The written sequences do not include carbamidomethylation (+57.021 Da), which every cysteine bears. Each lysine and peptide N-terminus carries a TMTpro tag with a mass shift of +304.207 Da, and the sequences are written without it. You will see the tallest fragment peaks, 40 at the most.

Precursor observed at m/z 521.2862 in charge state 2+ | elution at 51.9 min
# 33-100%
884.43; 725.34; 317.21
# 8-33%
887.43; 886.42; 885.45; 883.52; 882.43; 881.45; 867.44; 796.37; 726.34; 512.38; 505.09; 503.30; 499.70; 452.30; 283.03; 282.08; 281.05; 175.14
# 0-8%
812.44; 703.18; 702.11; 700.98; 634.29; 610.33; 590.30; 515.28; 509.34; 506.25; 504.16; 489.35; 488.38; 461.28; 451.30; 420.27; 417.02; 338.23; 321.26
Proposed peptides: {"FSADAAR": "99%"}
Monoisotopic mass: 1040.5575 Da | Intensity explained: 47% | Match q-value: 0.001 | From protein: Probable ATP-dependent RNA helicase DDX52 (DDX52, Q9Y2R4) | Position in protein: 21-27 | Protein's organism: Homo sapiens | Neutral mass: 1040.558 Da
Assignments:
175.14,y1
317.21,y3
452.30,b1
503.30,y5
504.16,y5 M+1
512.38,precursor-18^2+
590.30,y6
610.33,b3
725.34,b4
726.34,b4 M+1
796.37,b5
867.44,b6

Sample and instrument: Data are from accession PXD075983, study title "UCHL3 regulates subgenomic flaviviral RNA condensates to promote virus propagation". Organism: Homo sapiens. Sample conditions: strain: HEK293; material: streptavidin pulldown of cell lysate; extract: biotinylated proteins (BASU proximity labelling, streptavidin enrichment); mixed conditions: ZIKV sfRNA-BoxB or control RNA motif, Zika virus or mock infection. The protein sample was treated with trypsin for digestion. Note that the data were acquired on Q Exactive HF with CID fragmentation. Expect fragment mass errors of up to 0.5 m/z.